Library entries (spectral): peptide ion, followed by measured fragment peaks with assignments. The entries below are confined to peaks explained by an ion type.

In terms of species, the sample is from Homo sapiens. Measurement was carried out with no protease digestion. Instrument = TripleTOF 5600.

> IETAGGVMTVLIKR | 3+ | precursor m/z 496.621
- mz=175.118 int=8.9 y1
- mz=201.123 int=6.0 internal TV
- mz=215.137 int=55.9 a2
- mz=243.135 int=52.2 b2
- mz=286.188 int=6.9 y2-17
- mz=287.133 int=5.9 internal TAGG
- mz=303.214 int=5.5 y2
- mz=416.300 int=13.5 y3
- mz=529.387 int=30.0 y4
- mz=628.457 int=21.0 y5
- mz=729.496 int=43.3 y6
- mz=860.542 int=37.8 y7
- mz=959.617 int=6.7 y8
- mz=1016.630 int=10.1 y9
- mz=1073.640 int=27.2 y10
- mz=1144.667 int=23.9 y11
- mz=1245.737 int=100.0 y12
- mz=1356.755 int=10.3 y13-18
- mz=1374.764 int=20.2 y13
- mz=1487.866 int=94.8 prec
Conf.: 0.99

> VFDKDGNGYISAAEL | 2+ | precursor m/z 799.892
- mz=136.076 int=49.4 immonium Y
- mz=159.075 int=21.8 internal SA
- mz=173.091 int=15.3 internal AE-28
- mz=201.085 int=52.2 internal AE
- mz=219.151 int=30.9 a2
- mz=243.134 int=100.0 y2-18
- mz=247.144 int=21.3 b2
- mz=261.144 int=31.4 y2
- mz=359.157 int=24.2 internal DKD
- mz=472.247 int=13.7 b4-18
- mz=490.260 int=17.6 b4
- mz=750.341 int=13.9 y14(2+)
- mz=833.378 int=24.1 b8
- mz=978.448 int=19.4 b9-18
- mz=996.455 int=54.7 b9
- mz=1109.506 int=19.2 y11
- mz=1109.526 int=39.8 b10
- mz=1178.527 int=12.6 b11-18
- mz=1196.561 int=10.9 b11
- mz=1249.589 int=17.0 b12-18
- mz=1267.599 int=15.9 b12
- mz=1338.628 int=23.1 b13
- mz=1598.775 int=15.7 prec
Conf.: 0.99

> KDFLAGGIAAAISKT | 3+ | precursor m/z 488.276
- mz=143.083 int=10.5 internal AA
- mz=216.136 int=48.8 a2
- mz=248.161 int=12.5 y2
- mz=317.182 int=16.4 y3-18
- mz=331.198 int=7.7 y7(2+)
- mz=335.196 int=31.8 y3
- mz=448.277 int=41.5 y4
- mz=501.299 int=6.2 y5-18
- mz=504.275 int=6.0 b4
- mz=519.311 int=60.1 y5
- mz=572.346 int=5.5 y6-18
- mz=575.318 int=11.6 b5
- mz=590.343 int=42.8 y6
- mz=643.367 int=7.7 y7-18
- mz=661.371 int=30.1 a7
- mz=661.391 int=47.1 y7
- mz=671.349 int=5.4 b7-18
- mz=689.363 int=100.0 b7
- mz=774.449 int=12.1 a8
- mz=774.468 int=6.3 y8
- mz=802.445 int=88.2 b8
- mz=873.494 int=22.2 b9
- mz=944.518 int=16.0 b10
- mz=1015.553 int=12.0 b11
- mz=1128.651 int=9.4 b12
- mz=1215.678 int=12.2 b13
- mz=1343.768 int=28.9 b14
Conf.: 0.99